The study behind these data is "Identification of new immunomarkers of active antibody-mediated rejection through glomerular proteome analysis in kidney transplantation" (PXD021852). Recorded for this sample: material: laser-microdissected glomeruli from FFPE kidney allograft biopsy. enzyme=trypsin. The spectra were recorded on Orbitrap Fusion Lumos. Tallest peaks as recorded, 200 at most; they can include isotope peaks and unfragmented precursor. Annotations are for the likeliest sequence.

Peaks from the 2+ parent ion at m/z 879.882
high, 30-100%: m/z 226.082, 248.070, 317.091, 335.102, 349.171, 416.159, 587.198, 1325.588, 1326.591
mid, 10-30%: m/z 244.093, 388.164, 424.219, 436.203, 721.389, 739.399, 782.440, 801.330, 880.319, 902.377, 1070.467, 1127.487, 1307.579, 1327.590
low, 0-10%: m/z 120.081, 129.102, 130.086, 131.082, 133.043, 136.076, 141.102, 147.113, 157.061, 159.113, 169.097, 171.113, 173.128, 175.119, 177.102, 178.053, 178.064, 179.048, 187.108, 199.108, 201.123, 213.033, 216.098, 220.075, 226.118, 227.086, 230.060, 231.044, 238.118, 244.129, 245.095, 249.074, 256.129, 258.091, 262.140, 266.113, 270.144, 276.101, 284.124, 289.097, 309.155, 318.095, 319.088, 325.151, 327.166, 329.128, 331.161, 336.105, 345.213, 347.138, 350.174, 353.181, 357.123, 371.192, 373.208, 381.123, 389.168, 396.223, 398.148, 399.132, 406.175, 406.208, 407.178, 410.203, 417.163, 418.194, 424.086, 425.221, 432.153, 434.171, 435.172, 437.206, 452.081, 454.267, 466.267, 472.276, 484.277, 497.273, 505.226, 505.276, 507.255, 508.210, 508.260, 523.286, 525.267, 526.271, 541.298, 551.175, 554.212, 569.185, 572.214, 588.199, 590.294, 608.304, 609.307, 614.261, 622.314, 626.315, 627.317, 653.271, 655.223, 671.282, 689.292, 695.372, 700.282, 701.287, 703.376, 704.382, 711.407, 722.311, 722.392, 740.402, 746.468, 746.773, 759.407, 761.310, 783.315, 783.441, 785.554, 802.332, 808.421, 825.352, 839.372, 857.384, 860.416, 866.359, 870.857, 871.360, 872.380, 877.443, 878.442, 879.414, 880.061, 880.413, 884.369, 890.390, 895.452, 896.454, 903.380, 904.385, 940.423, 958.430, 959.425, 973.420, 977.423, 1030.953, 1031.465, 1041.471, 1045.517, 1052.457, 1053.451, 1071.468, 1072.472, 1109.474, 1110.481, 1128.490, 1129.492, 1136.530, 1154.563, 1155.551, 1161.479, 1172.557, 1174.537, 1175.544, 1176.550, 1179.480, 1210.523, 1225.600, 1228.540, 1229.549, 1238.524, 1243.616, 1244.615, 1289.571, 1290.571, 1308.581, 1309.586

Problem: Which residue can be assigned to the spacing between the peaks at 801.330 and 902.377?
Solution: gap=101.047; residue=threonine (T); residue mass=101.048

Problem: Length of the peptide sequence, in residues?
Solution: Length: 17 residues.

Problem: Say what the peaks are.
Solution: 129.10 (y1-H2O) | 130.09 (y1-NH3) | 133.04 (Imm-C(cam)) | 141.10 (int(PA-CO)) | 147.11 (y1) | 159.11 (int(SV-CO)) | 169.10 (int(PA)) | 171.11 (int(PT-CO)) | 187.11 (int(SV)) | 199.11 (int(PT)) | 220.08 (a2) | 226.12 (int(GPA)) | 230.06 (b2-H2O) | 238.12 (int(PTG-H2O)) | 244.13 (y2-H2O) | 248.07 (b2) | 249.07 (b2 M+1) | 256.13 (int(PTG)) | 262.14 (y2) | 270.14 (int(PAT)) | 317.09 (b3-H2O) | 318.10 (b3-H2O M+1) | 327.17 (int(TGPA)) | 329.13 (int(C(cam)SV-H2O)) | 331.16 (y3-H2O) | 335.10 (b3) | 336.11 (b3 M+1) | 347.14 (int(C(cam)SV)) | 349.17 (y3) | 350.17 (y3 M+1) | 353.18 (int(PTGP)) | 371.19 (int(PATT)) | 406.18 (a4) | 407.18 (a4 M+1) | 416.16 (b4-H2O) | 417.16 (b4-H2O M+1) | 418.19 (y4-H2O) | 424.22 (int(PTGPA)) | 425.22 (int(PTGPA) M+1) | 434.17 (b4) | 435.17 (b4 M+1) | 436.20 (y4) | 437.21 (y4 M+1) | 484.28 (int(PATTI)) | 525.27 (int(PTGPAT)) | 526.27 (int(PTGPAT) M+1) | 569.19 (y5-H2O) | 587.20 (y5) | 588.20 (y5 M+1) | 614.26 (b6-H2O) | 671.28 (b7-H2O) | 689.29 (b7) | 700.28 (y6) | 701.29 (y6 M+1) | 783.32 (y7-H2O) | 801.33 (y7) | 802.33 (y7 M+1) | 839.37 (b9-H2O) | 857.38 (b9) | 884.37 (y8-H2O) | 902.38 (y8) | 903.38 (y8 M+1) | 904.39 (y8 M+2) | 940.42 (b10-H2O) | 958.43 (b10) | 973.42 (y9) | 1041.47 (b11-H2O) | 1052.46 (y10-H2O) | 1053.45 (y10-H2O M+1) | 1070.47 (y10) | 1071.47 (y10 M+1) | 1072.47 (y10 M+2) | 1109.47 (y11-H2O) | 1110.48 (y11-H2O M+1) | 1127.49 (y11) | 1128.49 (y11 M+1) | 1129.49 (y11 M+2) | 1172.56 (b12) | 1210.52 (y12-H2O) | 1228.54 (y12) | 1229.55 (y12 M+1) | 1307.58 (y13-H2O) | 1308.58 (y13-H2O M+1) | 1309.59 (y13-H2O M+2) | 1325.59 (y13) | 1326.59 (y13 M+1) | 1327.59 (y13 M+2)

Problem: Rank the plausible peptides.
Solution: SC(cam)SVPTGPATTIC(triox)SSDK (90%)

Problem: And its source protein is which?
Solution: Keratin-associated protein 3-2 (KRTAP3-2, Q9BYR7), residues 8 to 24.

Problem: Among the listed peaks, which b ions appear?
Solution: b2, b3, b4, b7, b9, b10 and b12.